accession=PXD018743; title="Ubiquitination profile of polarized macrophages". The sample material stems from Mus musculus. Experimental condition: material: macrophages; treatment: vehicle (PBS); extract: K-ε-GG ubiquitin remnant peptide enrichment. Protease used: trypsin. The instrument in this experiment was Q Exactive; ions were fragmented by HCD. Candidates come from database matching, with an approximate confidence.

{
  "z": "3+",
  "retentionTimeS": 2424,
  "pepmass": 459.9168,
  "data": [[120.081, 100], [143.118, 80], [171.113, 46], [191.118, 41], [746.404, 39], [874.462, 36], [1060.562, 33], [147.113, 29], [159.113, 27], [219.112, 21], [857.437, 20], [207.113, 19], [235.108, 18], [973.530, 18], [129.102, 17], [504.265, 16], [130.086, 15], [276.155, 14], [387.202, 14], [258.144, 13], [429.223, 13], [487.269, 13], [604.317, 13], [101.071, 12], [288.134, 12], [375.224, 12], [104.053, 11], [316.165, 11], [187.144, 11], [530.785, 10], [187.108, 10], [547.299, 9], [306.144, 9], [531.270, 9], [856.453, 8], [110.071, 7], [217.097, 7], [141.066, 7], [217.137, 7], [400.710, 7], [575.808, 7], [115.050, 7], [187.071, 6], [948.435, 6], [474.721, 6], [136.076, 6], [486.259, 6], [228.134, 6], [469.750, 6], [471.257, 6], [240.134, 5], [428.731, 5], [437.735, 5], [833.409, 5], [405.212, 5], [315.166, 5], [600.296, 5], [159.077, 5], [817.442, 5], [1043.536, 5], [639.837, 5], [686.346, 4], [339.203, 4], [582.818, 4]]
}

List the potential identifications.
VAFSVQK[GG]EVEK - 0.99

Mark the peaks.
147.113 = y1 +K; 276.155 = y2 +E; 375.224 = y3 +V; 504.265 = y4 +E; 746.404 = y5 +K[GG]; 973.530 = y7 +VQ; 487.269 = y7++; 1060.562 = y8 +S; 530.785 = y8++; 604.317 = y9++ +F; 639.837 = y10++ +A; 171.113 = b2 +VA; 405.212 = b4 +FS; 129.102 = y1-H2O; 130.086 = y1-NH3; 258.144 = y2-H2O; 486.259 = y4-H2O; 1043.536 = y8-NH3; 387.202 = b4-H2O; 143.118 = a2; 159.113 = int(SV-CO); 187.108 = int(SV); 191.118 = int(AF-CO); 207.113 = int(FS-CO); 217.097 = int(FS-H2O); 219.112 = int(AF); 228.134 = int(VQ); 235.108 = int(FS); 288.134 = int(AFS-H2O); 306.144 = int(AFS); 315.166 = int(SVQ); 471.257 = int(K[GG]EV); 600.296 = int(K[GG]EVE); 101.071 = imm Q; 120.081 = imm F

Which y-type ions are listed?
y1, y2, y3, y4, y5, y7, y8, y9 and y10.